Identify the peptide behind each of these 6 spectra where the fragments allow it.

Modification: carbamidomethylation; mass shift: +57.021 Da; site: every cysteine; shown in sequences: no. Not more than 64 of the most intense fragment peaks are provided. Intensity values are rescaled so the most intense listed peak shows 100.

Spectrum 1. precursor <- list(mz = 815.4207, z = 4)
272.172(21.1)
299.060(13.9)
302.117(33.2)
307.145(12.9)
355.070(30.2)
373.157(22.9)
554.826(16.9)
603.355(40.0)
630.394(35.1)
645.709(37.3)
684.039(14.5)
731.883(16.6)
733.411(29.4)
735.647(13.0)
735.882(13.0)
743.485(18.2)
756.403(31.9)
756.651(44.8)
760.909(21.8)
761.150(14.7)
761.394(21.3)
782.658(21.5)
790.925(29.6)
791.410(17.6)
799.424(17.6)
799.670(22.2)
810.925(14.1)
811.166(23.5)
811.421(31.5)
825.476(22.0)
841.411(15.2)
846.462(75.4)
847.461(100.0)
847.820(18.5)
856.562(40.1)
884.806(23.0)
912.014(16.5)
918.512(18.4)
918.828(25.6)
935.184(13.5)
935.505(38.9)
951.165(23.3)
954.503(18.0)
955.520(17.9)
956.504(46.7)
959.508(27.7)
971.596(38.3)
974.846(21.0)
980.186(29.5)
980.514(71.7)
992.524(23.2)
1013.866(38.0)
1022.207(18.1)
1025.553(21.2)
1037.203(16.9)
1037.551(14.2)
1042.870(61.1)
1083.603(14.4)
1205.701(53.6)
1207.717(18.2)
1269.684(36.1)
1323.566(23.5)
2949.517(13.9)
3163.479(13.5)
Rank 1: MSTANTDPFKDDLKIDLM(ox)PHDLITQLLR as its M+1 isotope (prob. 0.99)
Molecular formula: C142H233N37O46S2
Matched intensity: 55%
Bonds covered: 17 of 27
Taxon: Homo sapiens
Precursor neutral mass: 3257.654 Da (M+1 peak)
Peak identities: 302.12 b3-H2O; 373.16 b4-H2O; 554.83 y9 2+; 603.36 y10 2+; 630.39 y5; 645.71 y16 3+; 684.04 y17 3+; 733.41 y12 2+; 743.49 y6; 790.93 y13 2+; 810.93 precursor-NH3 4+; 811.17 precursor-NH3 4+ isotope; 811.42 precursor-NH3 4+ 2nd isotope; 846.46 y21 3+; 847.46 y14 2+; 856.56 y7; 884.81 y22 3+; 956.50 y24 3+; 971.60 y8; 980.19 y25 3+; 980.51 y25 3+ isotope; 1013.87 y26 3+; 1025.55 y17 2+; 1042.87 y27 3+; 1205.70 y10; 1323.57 b12

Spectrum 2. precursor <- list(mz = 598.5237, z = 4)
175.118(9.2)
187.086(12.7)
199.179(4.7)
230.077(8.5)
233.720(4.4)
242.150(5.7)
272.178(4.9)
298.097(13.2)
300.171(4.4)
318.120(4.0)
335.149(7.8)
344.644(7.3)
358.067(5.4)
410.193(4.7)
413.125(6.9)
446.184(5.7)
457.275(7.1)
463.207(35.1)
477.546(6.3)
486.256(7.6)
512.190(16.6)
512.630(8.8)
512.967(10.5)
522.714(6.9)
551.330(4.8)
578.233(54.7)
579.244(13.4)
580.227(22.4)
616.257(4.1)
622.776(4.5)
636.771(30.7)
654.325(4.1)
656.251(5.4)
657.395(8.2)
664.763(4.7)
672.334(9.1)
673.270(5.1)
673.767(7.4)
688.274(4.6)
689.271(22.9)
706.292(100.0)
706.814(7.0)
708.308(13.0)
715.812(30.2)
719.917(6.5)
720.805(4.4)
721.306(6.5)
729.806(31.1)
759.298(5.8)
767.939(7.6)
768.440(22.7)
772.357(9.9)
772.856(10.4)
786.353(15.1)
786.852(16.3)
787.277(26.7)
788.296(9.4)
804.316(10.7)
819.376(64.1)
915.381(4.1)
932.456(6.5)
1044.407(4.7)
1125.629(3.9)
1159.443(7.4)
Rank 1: HCDVSGMKEDLWILQDQCR as its M+1 isotope (prob. 0.99)
Molecular formula: C99H156N30O33S3
Matched intensity: 70%
Bonds covered: 16 of 18
Taxon: Homo sapiens
Precursor neutral mass: 2390.066 Da (M+1 peak)
Peak identities: 175.12 y1; 242.15 internal LQ; 272.18 internal LW-CO; 298.10 b2; 300.17 internal LW; 318.12 y2-NH3; 335.15 y2; 344.64 y5-H2O 2+; 410.19 y6 2+; 413.13 b3; 446.18 y3-NH3; 463.21 y3; 486.26 internal KEDL; 512.19 b4; 522.71 b9 2+; 578.23 y4; 579.24 y4 isotope; 580.23 b10 2+; 636.77 b11 2+; 656.25 b6; 688.27 y5-H2O; 689.27 y5-NH3; 706.29 y5; 720.81 b12-H2O 2+; 721.31 b12-NH3 2+; 729.81 b12 2+; 759.30 a7; 786.35 b13 2+; 786.85 b13 2+ isotope; 787.28 b7; 819.38 y6; 915.38 b8; 932.46 y7; 1044.41 b9; 1159.44 b10

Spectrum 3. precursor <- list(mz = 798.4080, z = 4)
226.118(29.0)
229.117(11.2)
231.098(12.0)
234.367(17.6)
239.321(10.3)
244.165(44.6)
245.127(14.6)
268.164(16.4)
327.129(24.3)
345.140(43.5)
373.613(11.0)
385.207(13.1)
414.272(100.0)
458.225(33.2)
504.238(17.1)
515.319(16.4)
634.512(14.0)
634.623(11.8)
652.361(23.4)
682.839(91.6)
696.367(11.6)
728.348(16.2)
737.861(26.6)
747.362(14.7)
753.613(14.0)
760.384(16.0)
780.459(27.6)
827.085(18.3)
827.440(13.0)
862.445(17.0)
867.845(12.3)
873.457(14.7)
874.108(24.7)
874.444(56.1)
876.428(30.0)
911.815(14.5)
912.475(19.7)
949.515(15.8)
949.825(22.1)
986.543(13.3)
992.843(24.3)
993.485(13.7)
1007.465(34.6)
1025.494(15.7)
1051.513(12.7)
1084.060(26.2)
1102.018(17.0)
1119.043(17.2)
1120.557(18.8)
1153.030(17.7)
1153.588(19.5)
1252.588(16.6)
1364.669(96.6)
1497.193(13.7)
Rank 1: unknown
Precursor neutral mass: 3189.603 Da

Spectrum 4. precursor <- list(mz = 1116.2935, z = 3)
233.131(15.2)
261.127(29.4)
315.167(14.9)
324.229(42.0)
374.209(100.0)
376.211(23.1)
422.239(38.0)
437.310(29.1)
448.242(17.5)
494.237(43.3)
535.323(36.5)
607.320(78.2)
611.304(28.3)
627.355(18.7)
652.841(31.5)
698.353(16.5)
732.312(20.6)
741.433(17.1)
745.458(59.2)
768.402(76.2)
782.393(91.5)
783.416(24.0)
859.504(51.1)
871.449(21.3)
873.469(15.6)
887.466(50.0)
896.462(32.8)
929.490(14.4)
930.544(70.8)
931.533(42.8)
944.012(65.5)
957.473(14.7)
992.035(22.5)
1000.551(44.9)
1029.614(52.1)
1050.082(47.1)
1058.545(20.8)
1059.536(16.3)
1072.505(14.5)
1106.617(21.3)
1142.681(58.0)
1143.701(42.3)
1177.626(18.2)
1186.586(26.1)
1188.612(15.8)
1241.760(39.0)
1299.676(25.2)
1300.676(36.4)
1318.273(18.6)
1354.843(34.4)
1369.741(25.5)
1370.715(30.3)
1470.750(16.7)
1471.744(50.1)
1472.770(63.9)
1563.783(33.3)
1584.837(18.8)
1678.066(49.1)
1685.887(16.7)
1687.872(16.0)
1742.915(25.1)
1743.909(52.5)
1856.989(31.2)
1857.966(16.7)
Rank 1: unknown
Precursor neutral mass: 3345.859 Da

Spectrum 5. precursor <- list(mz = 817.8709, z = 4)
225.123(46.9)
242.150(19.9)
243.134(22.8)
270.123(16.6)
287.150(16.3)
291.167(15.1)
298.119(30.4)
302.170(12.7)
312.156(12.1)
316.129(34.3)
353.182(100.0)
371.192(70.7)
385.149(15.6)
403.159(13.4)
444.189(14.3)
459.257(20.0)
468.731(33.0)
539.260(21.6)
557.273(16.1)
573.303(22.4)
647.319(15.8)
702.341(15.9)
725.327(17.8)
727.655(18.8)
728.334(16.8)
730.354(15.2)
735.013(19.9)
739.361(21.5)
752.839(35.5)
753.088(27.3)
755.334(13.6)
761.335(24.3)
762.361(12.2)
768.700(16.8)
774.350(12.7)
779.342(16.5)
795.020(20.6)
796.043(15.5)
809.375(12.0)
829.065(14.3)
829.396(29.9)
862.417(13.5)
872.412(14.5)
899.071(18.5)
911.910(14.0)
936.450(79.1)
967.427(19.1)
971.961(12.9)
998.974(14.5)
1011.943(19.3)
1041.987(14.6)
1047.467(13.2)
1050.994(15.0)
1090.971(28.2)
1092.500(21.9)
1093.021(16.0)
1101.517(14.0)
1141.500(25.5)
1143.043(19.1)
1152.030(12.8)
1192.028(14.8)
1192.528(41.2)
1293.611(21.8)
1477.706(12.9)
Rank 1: no confident match
Precursor neutral mass: 3267.454 Da

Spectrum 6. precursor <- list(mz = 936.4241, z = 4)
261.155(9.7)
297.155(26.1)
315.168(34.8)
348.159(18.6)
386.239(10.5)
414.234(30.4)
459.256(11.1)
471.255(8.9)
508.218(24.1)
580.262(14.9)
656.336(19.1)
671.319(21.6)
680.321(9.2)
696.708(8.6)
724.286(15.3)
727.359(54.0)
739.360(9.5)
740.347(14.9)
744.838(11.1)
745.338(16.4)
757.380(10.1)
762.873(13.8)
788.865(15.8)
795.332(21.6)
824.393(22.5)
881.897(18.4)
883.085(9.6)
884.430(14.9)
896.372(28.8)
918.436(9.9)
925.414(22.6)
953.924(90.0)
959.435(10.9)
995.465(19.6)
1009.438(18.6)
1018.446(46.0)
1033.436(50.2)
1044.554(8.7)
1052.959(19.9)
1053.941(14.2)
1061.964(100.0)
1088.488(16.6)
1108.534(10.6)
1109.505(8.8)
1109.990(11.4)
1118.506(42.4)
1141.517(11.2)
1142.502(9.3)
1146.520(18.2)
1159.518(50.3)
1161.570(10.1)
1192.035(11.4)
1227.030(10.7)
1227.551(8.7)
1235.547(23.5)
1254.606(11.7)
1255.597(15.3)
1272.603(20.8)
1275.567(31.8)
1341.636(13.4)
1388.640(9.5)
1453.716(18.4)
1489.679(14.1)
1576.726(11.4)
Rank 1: VSQVGGQTSDEALSM(ox)LSEGSDASTIEIHTASESCNK as its M+1 isotope (prob. 0.99)
Molecular formula: C149H245N43O65S2
Matched intensity: 78%
Bonds covered: 28 of 35
Taxon: Homo sapiens
Precursor neutral mass: 3741.667 Da (M+1 peak)
Peak identities: 261.16 y2; 297.16 b3-H2O; 315.17 b3; 348.16 internal LSM(ox); 386.24 a4; 414.23 b4; 471.26 b5; 508.22 y4; 656.34 b7; 724.29 y6; 740.35 b8-NH3; 757.38 b8; 788.87 y14 2+; 795.33 y7; 824.39 y15 2+; 881.90 y16 2+; 896.37 y8; 925.41 y17 2+; 953.92 y18 2+; 959.44 b10; 1009.44 y19-H2O 2+; 1018.45 y19 2+; 1033.44 y9; 1052.96 y20-H2O 2+; 1061.96 y20 2+; 1088.49 b11; 1109.51 y21-H2O 2+; 1109.99 y21-NH3 2+; 1118.51 y21 2+; 1141.52 b12-H2O; 1142.50 b12-NH3; 1146.52 y10; 1159.52 b12; 1192.04 y22 2+; 1227.03 y23-NH3 2+; 1227.55 y23-NH3 2+ isotope; 1235.55 y23 2+; 1254.61 b13-H2O; 1255.60 b13-H2O isotope; 1272.60 b13; 1275.57 y11; 1341.64 b14-H2O; 1388.64 y12; 1489.68 y13; 1576.73 y14

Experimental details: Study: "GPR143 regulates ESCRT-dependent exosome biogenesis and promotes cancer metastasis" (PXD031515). Taxonomy: Homo sapiens. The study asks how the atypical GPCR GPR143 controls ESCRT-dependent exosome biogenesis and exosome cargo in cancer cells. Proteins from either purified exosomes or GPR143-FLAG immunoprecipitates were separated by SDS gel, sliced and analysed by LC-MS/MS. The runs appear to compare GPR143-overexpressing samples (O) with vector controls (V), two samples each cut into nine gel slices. The instrument used was Q Exactive.